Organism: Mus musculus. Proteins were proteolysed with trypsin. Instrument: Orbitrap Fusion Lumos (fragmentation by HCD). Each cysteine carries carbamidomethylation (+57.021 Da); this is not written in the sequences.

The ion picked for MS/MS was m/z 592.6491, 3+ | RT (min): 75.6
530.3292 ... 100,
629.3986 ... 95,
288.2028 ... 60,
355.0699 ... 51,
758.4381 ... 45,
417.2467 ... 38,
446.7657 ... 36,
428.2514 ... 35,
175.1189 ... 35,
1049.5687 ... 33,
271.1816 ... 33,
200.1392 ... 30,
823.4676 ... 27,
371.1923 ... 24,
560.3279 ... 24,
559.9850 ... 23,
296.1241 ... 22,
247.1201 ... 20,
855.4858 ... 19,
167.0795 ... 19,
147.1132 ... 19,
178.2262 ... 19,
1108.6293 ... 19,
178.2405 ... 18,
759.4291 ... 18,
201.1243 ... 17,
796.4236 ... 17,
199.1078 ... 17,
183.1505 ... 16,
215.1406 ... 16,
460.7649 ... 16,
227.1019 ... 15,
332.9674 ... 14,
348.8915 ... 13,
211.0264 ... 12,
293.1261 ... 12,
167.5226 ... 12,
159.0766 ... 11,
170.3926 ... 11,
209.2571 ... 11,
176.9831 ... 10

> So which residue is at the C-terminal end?
Arginine (R)

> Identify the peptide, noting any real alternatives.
{"AKLEQALS[Phospho]PEVLELR": 0.99}

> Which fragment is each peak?
175.1189,y1
199.1078,internal-PE-28
200.1392,b2
227.1019,internal-PE
288.2028,y2
371.1923,internal-LEQ
417.2467,y3
428.2514,y7(2+)
460.7649,b9-98(2+)
530.3292,y4
559.9850,precursor-98(3+)
629.3986,y5
758.4381,y6
823.4676,b8-98
855.4858,y7
1049.5687,b10-98
1108.6293,y10-98

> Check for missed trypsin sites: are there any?
1 in total, after K2.

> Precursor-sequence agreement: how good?
Error in ppm: +1.4 (calculated m/z 592.6483).

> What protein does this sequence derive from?
BolA-like protein 1 (Bola1, Q9D8S9), residues 38 to 52.